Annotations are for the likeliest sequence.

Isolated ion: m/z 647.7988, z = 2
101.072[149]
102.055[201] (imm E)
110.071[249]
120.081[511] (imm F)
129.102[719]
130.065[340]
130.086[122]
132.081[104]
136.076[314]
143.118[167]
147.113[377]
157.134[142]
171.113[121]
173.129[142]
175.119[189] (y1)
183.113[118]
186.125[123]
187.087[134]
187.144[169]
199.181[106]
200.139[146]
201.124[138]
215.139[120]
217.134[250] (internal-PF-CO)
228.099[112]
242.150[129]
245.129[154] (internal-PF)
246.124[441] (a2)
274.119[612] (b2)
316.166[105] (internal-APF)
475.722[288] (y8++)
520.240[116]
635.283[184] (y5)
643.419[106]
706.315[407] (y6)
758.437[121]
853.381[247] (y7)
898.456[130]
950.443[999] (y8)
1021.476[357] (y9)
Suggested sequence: SWAPFAAMEER
Match probability: 0.99
Calculated monoisotopic mass: 1293.5812 Da
Precursor mass error: +1.4 ppm
Explained intensity: 51%
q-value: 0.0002
From protein: Carbamoyltransferase YgeW (ygeW, B0MJH4)
Species: Anaerostipes caccae
Precursor neutral mass: 1293.583 Da

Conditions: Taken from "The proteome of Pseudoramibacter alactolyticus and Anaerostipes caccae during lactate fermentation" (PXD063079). The study covers Anaerostipes caccae and Pseudoramibacter alactolyticus. Sample details: material: cells; time: mid-exponential phase. Digestion enzyme: trypsin. Run on Q Exactive, fragmented with HCD.